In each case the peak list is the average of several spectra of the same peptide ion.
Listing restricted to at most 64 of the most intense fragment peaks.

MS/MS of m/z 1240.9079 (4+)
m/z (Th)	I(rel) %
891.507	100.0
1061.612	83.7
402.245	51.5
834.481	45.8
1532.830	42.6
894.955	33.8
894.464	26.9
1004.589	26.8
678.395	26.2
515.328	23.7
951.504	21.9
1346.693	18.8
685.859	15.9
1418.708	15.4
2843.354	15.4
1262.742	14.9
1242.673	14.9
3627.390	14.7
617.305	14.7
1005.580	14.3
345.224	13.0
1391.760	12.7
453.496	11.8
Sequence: HLQIC[Carbamidomethyl]PDAQLGLAEQLLLGVVDTAMMAQNALIAAESLGLGGVYIGGLR (highly likely, 90%)
Modifications: carbamidomethylation on C5
Elemental formula: C218H363N59O66S3
Explained intensity: 79%
Cleavages seen: 12 of 47
Fragment matches:
345.22 → y3+
402.25 → y4+
515.33 → y5+
617.31 → b11++
678.40 → y6+
834.48 → y8+
891.51 → y9+
894.46 → b16++
894.96 → b16++ isotope
1004.59 → y10+
1005.58 → y10+ isotope
1061.61 → y11+
1346.69 → b12+
1532.83 → y16+

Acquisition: Sample from Escherichia coli. Fragmentation by HCD.